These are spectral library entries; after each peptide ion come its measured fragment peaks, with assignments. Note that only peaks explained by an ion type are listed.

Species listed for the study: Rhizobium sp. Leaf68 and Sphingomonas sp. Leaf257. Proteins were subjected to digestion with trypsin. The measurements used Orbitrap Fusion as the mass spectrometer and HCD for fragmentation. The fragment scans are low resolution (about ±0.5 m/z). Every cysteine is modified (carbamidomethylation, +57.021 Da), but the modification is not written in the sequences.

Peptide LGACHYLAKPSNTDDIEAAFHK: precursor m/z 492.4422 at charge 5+
110.22 237 H immonium
120.11 225 F immonium
129.12 472 y1-H2O
136.05 171 Y immonium
143.09 171 a2 or y2 2+
147.10 171 y1
171.14 198 b2
266.17 476 y2-H2O
284.22 523 y2
287.29 214 y5 2+
431.25 320 y3
502.30 437 y4
510.36 202 b14 3+
539.36 299 b5
556.25 180 b10 2+ or y5-NH3
573.36 981 y5
574.31 360 y5 isotope
684.35 383 b6-H2O or y6-H2O
702.38 999 y6 or b6
822.61 830 y15 2+ or b15 2+
Confidence: very strong

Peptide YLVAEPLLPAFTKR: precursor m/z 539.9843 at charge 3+
136.11 472 Y immonium
175.11 49 y1
249.18 578 a2
277.18 299 b2
360.21 271 y6 2+
376.21 36 b3
416.91 141 y7 2+
521.79 479 y9 2+
551.35 62 y4
576.29 40 b5
577.33 129 y10-H2O 2+
586.48 54 y10 2+
622.42 110 y5
671.54 102 y12 2+
719.45 999 y6
720.46 187 y6 isotope
786.47 34 b7
832.52 171 y7
833.50 40 y7 isotope
945.63 33 y8
1042.71 180 y9
1043.70 49 y9 isotope
Confidence: very strong

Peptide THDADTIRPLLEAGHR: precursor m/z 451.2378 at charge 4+
156.80 228 y2 2+
175.15 500 y1
185.14 336 y3 2+
220.85 318 y4 2+
239.12 751 b2
312.21 166 y2
354.16 171 b3
369.20 633 y3
370.26 148 y3 isotope
440.24 776 y4
441.25 190 y4 isotope
456.00 433 b8 2+
504.42 297 b9 2+
525.03 139 y9 2+
540.17 125 b5
561.06 999 b10 2+
569.34 450 y5
581.54 188 y10 2+
617.48 280 b11 2+
632.04 265 y11 2+
682.18 163 b12 2+ or y6
689.42 144 y12 2+
Confidence: very strong